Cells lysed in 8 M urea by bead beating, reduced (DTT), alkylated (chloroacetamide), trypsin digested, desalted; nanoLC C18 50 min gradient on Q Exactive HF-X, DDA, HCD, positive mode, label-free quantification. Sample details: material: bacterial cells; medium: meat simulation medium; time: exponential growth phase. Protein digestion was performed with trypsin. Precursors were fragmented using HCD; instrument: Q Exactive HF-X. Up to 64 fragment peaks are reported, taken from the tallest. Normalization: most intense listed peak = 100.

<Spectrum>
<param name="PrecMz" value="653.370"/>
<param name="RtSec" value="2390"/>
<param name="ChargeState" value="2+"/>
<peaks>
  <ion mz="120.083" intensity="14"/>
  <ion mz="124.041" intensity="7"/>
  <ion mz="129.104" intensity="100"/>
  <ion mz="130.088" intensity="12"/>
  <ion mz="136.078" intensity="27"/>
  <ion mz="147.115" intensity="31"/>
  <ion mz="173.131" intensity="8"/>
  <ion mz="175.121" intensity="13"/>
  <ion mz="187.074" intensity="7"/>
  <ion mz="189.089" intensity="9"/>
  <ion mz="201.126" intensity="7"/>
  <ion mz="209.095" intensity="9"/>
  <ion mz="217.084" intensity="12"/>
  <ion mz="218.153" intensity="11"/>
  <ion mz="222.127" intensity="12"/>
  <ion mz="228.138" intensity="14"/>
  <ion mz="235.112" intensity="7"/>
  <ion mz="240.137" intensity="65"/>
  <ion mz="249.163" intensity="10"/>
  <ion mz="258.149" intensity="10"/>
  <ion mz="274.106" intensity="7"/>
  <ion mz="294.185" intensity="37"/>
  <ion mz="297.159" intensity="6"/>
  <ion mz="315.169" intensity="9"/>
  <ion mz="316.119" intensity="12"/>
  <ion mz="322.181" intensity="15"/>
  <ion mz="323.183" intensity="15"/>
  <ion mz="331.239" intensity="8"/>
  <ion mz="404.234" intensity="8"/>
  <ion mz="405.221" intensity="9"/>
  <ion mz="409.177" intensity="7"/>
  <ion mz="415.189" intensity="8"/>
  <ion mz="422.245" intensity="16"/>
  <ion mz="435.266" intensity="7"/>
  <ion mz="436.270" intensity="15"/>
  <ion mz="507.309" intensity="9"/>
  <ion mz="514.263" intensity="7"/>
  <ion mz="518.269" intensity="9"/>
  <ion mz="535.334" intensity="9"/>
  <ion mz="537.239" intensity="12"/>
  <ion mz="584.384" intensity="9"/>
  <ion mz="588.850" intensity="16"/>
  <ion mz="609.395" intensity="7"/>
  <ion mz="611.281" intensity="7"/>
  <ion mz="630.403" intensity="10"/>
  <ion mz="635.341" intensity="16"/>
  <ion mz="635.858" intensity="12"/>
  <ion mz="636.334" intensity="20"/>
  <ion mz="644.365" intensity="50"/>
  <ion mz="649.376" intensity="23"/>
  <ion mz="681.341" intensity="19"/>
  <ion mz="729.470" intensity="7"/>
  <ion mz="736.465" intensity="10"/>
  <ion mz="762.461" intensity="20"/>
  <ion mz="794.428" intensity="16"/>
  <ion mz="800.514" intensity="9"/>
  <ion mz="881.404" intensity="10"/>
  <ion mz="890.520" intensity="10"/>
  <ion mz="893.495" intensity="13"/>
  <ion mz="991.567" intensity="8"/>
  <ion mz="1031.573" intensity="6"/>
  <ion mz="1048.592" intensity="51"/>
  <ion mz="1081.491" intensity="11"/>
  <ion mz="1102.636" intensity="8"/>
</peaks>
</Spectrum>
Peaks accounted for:
147.115 y1+
294.185 y2+
422.245 y3+
535.334 y4+
649.376 y5+
762.461 y6+
890.520 y7+
991.567 y8+
1048.592 y9+
588.850 y10++
258.149 b2+
315.169 b3+
129.104 y1-H2O+
130.088 y1-NH3+
404.234 y3-H2O+
405.221 y3-NH3+
1031.573 y9-NH3+
240.137 b2-H2O+
297.159 b3-H2O+
644.365 precursor-H2O++
228.138 int. IN
120.083 imm(F)
Candidate: EKGTQINIQFK
Certainty: confident, 99%
Runners-up: none
Theoretical neutral mass: 1304.7089 Da | Matched intensity: 54%